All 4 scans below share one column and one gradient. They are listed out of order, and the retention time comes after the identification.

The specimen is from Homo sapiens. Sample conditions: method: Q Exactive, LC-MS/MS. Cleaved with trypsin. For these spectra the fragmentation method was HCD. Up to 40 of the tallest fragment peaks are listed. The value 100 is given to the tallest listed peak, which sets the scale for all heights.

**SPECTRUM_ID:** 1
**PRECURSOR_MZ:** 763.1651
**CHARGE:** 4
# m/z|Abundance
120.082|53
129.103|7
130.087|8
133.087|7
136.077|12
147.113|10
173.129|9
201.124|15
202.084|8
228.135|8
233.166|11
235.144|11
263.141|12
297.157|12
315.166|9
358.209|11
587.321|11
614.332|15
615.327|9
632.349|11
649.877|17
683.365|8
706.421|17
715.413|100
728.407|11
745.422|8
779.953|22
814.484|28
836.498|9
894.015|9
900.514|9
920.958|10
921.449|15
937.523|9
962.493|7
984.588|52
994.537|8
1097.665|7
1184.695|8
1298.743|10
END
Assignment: FGLNTVLTTDNSDLFINSIGIVPSVREK
Confidence: 99%
Other contenders: nothing close
Ion assignments: imm(F) = 120.082 | y1-H2O+ = 129.103 | y1-NH3+ = 130.087 | y1+ = 147.113 | TV-CO internal = 173.129 | TV internal = 201.124 | NS internal = 202.084 | LN internal = 228.135 | NTV-H2O internal = 297.157 | NTV internal = 315.166 | y6++ = 358.209 | b6-H2O+ = 614.332 | b6+ = 632.349 | y12++ = 649.877 | y13++ = 706.421 | y6+ = 715.413 | b7-NH3+ = 728.407 | b7+ = 745.422 | y14++ = 779.953 | y7+ = 814.484 | y15++ = 836.498 | y16++ = 894.015 | y17++ = 937.523 | y9+ = 984.588 | y18++ = 994.537 | y10+ = 1097.665 | y11+ = 1184.695 | y12+ = 1298.743
tR = 208.8 min

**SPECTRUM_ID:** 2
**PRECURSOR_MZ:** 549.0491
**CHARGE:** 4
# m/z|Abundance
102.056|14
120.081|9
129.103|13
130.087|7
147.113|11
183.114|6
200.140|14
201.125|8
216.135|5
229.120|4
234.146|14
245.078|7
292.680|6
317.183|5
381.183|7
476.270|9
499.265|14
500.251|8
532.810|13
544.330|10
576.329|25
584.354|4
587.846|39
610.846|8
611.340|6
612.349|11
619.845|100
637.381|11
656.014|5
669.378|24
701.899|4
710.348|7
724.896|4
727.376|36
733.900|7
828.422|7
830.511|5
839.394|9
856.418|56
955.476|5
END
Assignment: NLRDIDEVSSLLRTSIM(ox)SK
Confidence: 99%
Other contenders: nothing close
Ion assignments: imm(E) = 102.056 | y1-H2O+ = 129.103 | y1-NH3+ = 130.087 | y1+ = 147.113 | SL-H2O internal = 183.114 | a2+ = 200.140 | SL internal = 201.125 | y2-H2O+ = 216.135 | DI internal = 229.120 | y2+ = 234.146 | DE internal = 245.078 | y3-CH4SO+ = 317.183 | y3+ = 381.183 | y8++ = 476.270 | b4+ = 499.265 | RDID internal = 500.251 | y9++ = 532.810 | y10-CH4SO++ = 544.330 | y10++ = 576.329 | a5+ = 584.354 | y11-CH4SO++ = 587.846 | b5+ = 612.349 | y11++ = 619.845 | y12-CH4SO++ = 637.381 | y17+++ = 656.014 | y12++ = 669.378 | y13-CH4SO++ = 701.899 | b6-NH3+ = 710.348 | y13-H2O++ = 724.896 | b6+ = 727.376 | y13++ = 733.900 | a7+ = 828.422 | b7-NH3+ = 839.394 | b7+ = 856.418
tR = 173.0 min

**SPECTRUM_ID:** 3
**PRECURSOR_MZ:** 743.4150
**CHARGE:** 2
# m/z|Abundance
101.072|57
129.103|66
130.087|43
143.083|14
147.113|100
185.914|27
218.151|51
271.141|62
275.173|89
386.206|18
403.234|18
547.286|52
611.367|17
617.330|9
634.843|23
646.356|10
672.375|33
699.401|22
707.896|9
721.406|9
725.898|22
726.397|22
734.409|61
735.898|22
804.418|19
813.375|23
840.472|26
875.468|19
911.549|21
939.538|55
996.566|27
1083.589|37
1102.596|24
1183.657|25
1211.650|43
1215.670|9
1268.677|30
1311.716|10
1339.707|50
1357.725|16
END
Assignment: AAQLARAGTVGSQGAK
Confidence: 99%
Other contenders: nothing close
Ion assignments: imm(Q) = 101.072 | y1-H2O+ = 129.103 | y1-NH3+ = 130.087 | b2+ = 143.083 | y1+ = 147.113 | y2+ = 218.151 | b3+ = 271.141 | y3+ = 275.173 | y4-NH3+ = 386.206 | y4+ = 403.234 | y6+ = 547.286 | b6+ = 611.367 | b14++ = 634.843 | y7+ = 646.356 | y14++ = 672.375 | y15++ = 707.896 | b8-H2O+ = 721.406 | precursor-H2O++ = 734.409 | y9+ = 804.418 | b9+ = 840.472 | y10+ = 875.468 | a10+ = 911.549 | b10+ = 939.538 | b11+ = 996.566 | b12+ = 1083.589 | y12+ = 1102.596 | a13+ = 1183.657 | b13+ = 1211.650 | y13+ = 1215.670 | b14+ = 1268.677 | a15+ = 1311.716 | b15+ = 1339.707
tR = 34.7 min

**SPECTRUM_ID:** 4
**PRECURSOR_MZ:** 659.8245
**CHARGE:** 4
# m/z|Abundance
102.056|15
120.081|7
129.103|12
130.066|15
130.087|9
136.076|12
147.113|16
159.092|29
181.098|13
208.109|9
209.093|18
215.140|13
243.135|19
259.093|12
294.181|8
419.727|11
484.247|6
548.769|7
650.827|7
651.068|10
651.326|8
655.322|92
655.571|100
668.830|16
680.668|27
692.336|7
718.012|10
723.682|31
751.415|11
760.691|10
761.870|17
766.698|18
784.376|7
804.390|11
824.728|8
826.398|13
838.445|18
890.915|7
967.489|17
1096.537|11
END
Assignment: QPLEESASRAPSTWEESGLRYDK
Confidence: 99%
Other contenders: nothing close
Ion assignments: imm(E) = 102.056 | y1-H2O+ = 129.103 | y1-NH3+ = 130.087 | imm(Y) = 136.076 | y1+ = 147.113 | imm(W) = 159.092 | b2-H2O+ = 208.109 | b2-NH3+ = 209.093 | LE-CO internal = 215.140 | LE internal = 243.135 | EE internal = 259.093 | y7++ = 419.727 | y8++ = 484.247 | y9++ = 548.769 | precursor-H2O++++ = 655.322 | precursor-NH3++++ = 655.571 | b13-H2O++ = 668.830 | y18+++ = 680.668 | y11++ = 692.336 | y19+++ = 723.682 | y6+ = 751.415 | b14-H2O++ = 761.870 | y20+++ = 766.698 | y13++ = 784.376 | y21+++ = 804.390 | b15-H2O++ = 826.398 | y7+ = 838.445 | b16-H2O++ = 890.915 | y8+ = 967.489 | y9+ = 1096.537
tR = 104.6 min